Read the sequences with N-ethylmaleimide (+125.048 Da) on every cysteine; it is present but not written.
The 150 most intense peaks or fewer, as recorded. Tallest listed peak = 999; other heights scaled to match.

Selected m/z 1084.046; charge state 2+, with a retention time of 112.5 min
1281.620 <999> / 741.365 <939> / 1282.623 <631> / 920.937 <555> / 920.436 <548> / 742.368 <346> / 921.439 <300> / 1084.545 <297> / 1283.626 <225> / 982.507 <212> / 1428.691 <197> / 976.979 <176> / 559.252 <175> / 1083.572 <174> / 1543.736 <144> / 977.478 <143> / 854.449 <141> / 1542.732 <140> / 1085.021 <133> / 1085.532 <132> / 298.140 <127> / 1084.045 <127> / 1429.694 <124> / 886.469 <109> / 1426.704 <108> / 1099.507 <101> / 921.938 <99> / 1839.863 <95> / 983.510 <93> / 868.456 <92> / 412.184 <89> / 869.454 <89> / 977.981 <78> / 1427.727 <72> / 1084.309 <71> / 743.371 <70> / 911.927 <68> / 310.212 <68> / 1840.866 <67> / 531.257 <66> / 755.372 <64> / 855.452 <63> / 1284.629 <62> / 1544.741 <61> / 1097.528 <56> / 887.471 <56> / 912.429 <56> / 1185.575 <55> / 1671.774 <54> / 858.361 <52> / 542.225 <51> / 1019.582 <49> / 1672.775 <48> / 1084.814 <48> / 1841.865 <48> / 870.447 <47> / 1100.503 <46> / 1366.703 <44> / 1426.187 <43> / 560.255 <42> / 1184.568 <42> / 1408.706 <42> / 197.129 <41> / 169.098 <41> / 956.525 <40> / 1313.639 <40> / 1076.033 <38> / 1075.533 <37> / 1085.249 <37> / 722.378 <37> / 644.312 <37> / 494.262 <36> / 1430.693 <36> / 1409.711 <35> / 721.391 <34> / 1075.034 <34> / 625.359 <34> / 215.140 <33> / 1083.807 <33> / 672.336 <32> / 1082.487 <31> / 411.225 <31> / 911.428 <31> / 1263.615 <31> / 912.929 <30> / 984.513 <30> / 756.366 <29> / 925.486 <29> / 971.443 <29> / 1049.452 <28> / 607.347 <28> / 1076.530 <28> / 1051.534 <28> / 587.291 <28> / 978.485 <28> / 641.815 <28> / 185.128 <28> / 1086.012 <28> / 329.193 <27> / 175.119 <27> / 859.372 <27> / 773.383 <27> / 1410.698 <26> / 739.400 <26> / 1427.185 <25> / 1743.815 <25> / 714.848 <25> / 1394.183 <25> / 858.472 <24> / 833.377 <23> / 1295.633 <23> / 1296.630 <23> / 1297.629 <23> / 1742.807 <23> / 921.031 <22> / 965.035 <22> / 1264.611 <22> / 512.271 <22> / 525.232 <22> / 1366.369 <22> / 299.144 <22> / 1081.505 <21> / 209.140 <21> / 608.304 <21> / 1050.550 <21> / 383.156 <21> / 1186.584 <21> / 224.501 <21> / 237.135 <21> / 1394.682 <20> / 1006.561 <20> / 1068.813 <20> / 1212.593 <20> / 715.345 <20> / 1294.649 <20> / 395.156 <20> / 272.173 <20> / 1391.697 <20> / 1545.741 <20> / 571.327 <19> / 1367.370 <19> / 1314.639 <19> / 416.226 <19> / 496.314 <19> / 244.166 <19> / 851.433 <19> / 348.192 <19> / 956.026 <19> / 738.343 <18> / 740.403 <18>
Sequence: LTLPAENFPSDGALPGGGGSGPR, confident, 99%
Chemical formula: C94H147N27O32; Theoretical neutral mass: 2166.0705 Da; Intensity explained: 80%; Protein match: Vacuolar protein sorting-associated protein 33A (car, Q9Y1I2); Observed mass: 2166.077 Da
What each peak is: y1 (175.119) | y2 (272.173) | y3 (329.193) | y4 (416.226) | y7 (587.291) | y8 (644.312) | y9 (741.365) | y10 (854.449) | y11 (925.486) | y12 (982.507) | y13 (1097.528) | y14 (1184.568) | y15 (1281.620) | y16 (1428.691) | y16^2 (714.848) | y17 (1542.732) | y18 (1671.774) | y19 (1742.807) | y20 (1839.863) | y20^2 (920.436) | y21^2 (976.979) | b2 (215.140) | b5 (496.314) | b6 (625.359) | b7 (739.400) | b8 (886.469) | b11 (1185.575) | b13 (1313.639) | y15-18 (1263.615) | y20-18^2 (911.428) | y20-17^2 (911.927) | b2-18 (197.129) | b3-18 (310.212) | b6-18 (607.347) | b7-18 (721.391) | b7-17 (722.378) | b8-18 (868.456) | b13-18 (1295.633) | b14-18 (1408.706) | a8 (858.472) | precursor-18^2 (1075.034) | precursor^2 (1084.045) | int PA (169.098) | int AL (185.128) | int PAE (298.140) | int LPAE (411.225) | int PAEN (412.184) | int PAENF (559.252) | int PAE iso1 (299.144) | int PAENF iso1 (560.255) | y16^2 iso1 (715.345) | b7 iso1 (740.403) | y9 iso1 (742.368) | y9 iso2 (743.371) | y10 iso1 (855.452) | b8-18 iso1 (869.454) | b8 iso1 (887.471) | y20-17^2 iso1 (912.429) | y20-17^2 iso2 (912.929) | y20^2 iso1 (920.937) | y20^2 iso2 (921.439) | y20^2 iso3 (921.938) | y21^2 iso1 (977.478) | y21^2 iso2 (977.981) | y21^2 iso3 (978.485) | y12 iso1 (983.510) | y12 iso2 (984.513) | precursor-18^2 iso1 (1075.533) | precursor-18^2 iso2 (1076.033) | precursor-18^2 iso3 (1076.530) | precursor^2 iso1 (1084.545) | b11 iso1 (1186.584) | y15-18 iso1 (1264.611) | y15 iso1 (1282.623) | y15 iso2 (1283.626) | y15 iso3 (1284.629) | b13-18 iso1 (1296.630) | b13-18 iso2 (1297.629) | b13 iso1 (1314.639) | b14-18 iso1 (1409.711) | y16 iso1 (1429.694) | y16 iso2 (1430.693) | y17 iso1 (1543.736) | y17 iso2 (1544.741) | y17 iso3 (1545.741) | y18 iso1 (1672.775) | y19 iso1 (1743.815) | y20 iso1 (1840.866) | y20 iso2 (1841.865)

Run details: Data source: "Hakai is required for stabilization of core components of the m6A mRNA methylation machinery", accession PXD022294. Material from Drosophila melanogaster was analysed. Peptides were generated by digestion with trypsin. Recorded with HCD fragmentation (instrument: Q Exactive Plus).